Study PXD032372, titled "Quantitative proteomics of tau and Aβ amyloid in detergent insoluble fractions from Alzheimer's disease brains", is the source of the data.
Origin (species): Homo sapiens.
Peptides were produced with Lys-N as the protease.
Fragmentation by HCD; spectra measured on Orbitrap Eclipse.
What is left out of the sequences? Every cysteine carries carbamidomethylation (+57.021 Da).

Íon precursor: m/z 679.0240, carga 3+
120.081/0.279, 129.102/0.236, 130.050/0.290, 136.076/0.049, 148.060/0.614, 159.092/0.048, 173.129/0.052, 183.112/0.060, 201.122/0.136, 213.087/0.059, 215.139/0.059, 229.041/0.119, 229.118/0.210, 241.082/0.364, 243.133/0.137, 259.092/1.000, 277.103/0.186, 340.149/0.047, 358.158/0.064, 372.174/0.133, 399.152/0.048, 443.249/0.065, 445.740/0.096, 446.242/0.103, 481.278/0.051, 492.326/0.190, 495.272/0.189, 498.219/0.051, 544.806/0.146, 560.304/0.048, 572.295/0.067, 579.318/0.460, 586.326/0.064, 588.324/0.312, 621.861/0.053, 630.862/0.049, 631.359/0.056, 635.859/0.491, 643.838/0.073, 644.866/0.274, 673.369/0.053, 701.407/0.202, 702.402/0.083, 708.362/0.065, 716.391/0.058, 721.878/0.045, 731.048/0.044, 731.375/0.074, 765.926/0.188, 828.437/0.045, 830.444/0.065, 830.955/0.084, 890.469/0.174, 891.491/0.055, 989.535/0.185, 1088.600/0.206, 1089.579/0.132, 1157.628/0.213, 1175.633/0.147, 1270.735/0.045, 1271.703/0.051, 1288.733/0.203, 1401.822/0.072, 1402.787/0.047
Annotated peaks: y1-18 130.050; y1 148.060; int(SI-28) 173.129; int(SI-18) 183.112; int(SI) 201.122; int(IE-28) 215.139; int(EV) 229.118; int(IE) 243.133; y2-18 259.092; y2 277.103; y3-18 358.158; int(IEE) 372.174; int(PADD) 399.152; int(SIIE) 443.249; b8^2 445.740; b8^2 isotope 446.242; b4 492.326; b9^2 495.272; int(PADDV) 498.219; b10^2 544.806; b11-18^2 579.318; b11^2 588.324; b12-18^2 635.859; b12^2 644.866; b13^2 701.407; b14^2 765.926; b15^2 830.444; b8 890.469; b9 989.535; b10 1088.600; b11-18 1157.628; b11 1175.633; b12-18 1270.735; b12-17 1271.703; b12 1288.733; b13 1401.822
Putative peptide: KLHLPADDVVSIIEEVEE (firm)
Chemical formula: C90H147N21O32
Calculated mass: 2034.0521 Da
Precursor mass error: -0.9 ppm
Intensity explained: 74%
Bonds covered: 11 of 17
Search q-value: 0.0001
Species: Homo sapiens
Precursor neutral mass: 2034.050 Da
Residues the ladder does not order: K1-L4, P5-D8